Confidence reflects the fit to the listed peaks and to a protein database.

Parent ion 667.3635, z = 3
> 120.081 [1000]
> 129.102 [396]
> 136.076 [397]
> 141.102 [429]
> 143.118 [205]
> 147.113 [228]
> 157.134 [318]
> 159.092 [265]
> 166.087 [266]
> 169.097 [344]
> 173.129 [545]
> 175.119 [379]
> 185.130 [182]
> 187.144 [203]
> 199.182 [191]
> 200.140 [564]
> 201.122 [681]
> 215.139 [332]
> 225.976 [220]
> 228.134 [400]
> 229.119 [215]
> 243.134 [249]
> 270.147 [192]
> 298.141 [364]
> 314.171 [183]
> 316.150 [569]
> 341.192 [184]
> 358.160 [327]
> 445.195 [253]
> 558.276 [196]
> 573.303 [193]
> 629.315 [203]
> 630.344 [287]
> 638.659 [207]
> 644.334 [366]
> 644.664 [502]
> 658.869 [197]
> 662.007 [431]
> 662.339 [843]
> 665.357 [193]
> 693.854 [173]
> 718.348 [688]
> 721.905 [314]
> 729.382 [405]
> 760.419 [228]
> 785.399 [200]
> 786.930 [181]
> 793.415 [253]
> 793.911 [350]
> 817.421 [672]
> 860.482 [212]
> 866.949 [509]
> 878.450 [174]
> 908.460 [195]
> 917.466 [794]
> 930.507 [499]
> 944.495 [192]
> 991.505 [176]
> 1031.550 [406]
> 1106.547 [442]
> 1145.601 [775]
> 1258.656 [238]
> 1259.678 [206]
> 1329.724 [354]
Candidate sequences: {"LSDLELAINTLVTEFH[+57.0215]K": "90%"}
Modifications: carbamidomethylation on H16
Monoisotopic mass: 1999.0626 Da
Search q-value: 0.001
Peak annotations:
120.081  Imm-F
1145.601  y9
718.348  y5
201.122  b2
817.421  y6
316.150  b3
173.129  a2
930.507  y7
1031.550  y8
129.102  y1-H2O
298.141  b3-H2O
1329.724  y11
358.160  DLE internal
721.905  y12^2
445.195  SDLE internal
1258.656  y10
147.113  y1
558.276  b5
665.357  y11^2
573.303  y9^2
341.192  y2
314.171  ELA internal

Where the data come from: The sample originates from Scophthalmus maximus. Recorded for this sample: material: liver lipid droplets; time: 48 hours post-injection; treatment: PBS injection (control). The protease used was trypsin. The measurements used Q Exactive HF as the mass spectrometer and HCD for fragmentation.